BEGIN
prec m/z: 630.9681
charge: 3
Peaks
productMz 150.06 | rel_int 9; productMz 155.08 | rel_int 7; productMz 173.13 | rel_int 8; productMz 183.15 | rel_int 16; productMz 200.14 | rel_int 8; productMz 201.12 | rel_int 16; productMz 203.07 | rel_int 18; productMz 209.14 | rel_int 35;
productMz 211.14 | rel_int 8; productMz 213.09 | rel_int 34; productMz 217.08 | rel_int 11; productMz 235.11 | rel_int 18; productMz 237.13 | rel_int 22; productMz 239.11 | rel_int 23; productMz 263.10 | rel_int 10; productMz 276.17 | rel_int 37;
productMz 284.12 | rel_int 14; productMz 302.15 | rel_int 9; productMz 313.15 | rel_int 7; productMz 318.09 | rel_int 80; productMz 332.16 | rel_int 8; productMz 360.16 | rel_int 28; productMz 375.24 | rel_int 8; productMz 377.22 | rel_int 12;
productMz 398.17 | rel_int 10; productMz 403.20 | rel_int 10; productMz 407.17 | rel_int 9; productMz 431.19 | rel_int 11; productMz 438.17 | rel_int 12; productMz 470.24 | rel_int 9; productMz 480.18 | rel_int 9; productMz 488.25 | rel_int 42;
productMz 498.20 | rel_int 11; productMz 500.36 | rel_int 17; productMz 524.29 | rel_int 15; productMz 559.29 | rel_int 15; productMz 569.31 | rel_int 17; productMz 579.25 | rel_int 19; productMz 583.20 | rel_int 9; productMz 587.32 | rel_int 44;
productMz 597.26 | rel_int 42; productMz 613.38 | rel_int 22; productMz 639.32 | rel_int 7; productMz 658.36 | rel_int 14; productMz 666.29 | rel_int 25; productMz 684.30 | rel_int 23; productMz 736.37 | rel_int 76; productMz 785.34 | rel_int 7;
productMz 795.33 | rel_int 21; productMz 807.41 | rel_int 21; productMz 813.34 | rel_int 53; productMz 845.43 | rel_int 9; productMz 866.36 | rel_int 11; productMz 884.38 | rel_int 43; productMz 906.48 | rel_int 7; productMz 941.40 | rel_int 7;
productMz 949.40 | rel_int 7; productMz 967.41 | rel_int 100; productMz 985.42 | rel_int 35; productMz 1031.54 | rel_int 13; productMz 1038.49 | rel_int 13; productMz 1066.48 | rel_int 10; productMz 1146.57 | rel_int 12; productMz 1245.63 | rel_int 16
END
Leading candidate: THGDSVSEATVAPDFKVM
Match confidence: near certain
Chemical formula: C81H127N21O29S; Calculated mass: 1889.8829 Da; Explained intensity: 69%; Bond coverage: 13 of 17; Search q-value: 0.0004; From protein: Probable GMP synthase [glutamine-hydrolyzing] (gmps-1, Q09580); Specificity: one end was not made by the enzyme; Order not shown by the fragments: T1-H2, G3-S5, K16-V17
Identified fragments: {"967.41": "b10-H2O", "736.37": "y6", "813.34": "b8", "587.32": "int. PDFKV", "884.38": "b9", "597.26": "b6", "488.25": "int. PDFK", "276.17": "int. FK", "985.42": "b10", "213.09": "int. PD", "360.16": "int. PDF", "666.29": "b7-H2O", "239.11": "b2", "684.30": "b7", "795.33": "b8-H2O", "807.41": "y7", "579.25": "b6-H2O", "235.11": "int. DF-CO", "203.07": "int. DS", "201.12": "int. TV", "524.29": "y4", "284.12": "int. APD", "377.22": "y3", "217.08": "int. SE", "431.19": "int. APDF", "498.20": "b5", "866.36": "b9-H2O", "1066.48": "b11-H2O", "398.17": "b8-H2O 2+", "263.10": "int. DF", "480.18": "b5-H2O", "150.06": "y1", "407.17": "b8 2+", "173.13": "int. TV-CO", "375.24": "int. FKV", "639.32": "y5", "906.48": "y8", "785.34": "a8"}

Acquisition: Sample origin: Caenorhabditis elegans. Sample details: strain: syp-4::ha(ie29); gfp::cosa-1(meIs8); genotype: HA-tagged SYP-4, GFP-tagged COSA-1; material: meiotic nuclei from germline; time: young adult (48 hours after L1); medium: peptone-enriched nematode growth medium with E. coli OP50; treatment: bait: anti-HA antibody (SYP-4::HA); extract: anti-HA immunoprecipitation, in-gel digestion. Proteolytic enzyme: chymotrypsin.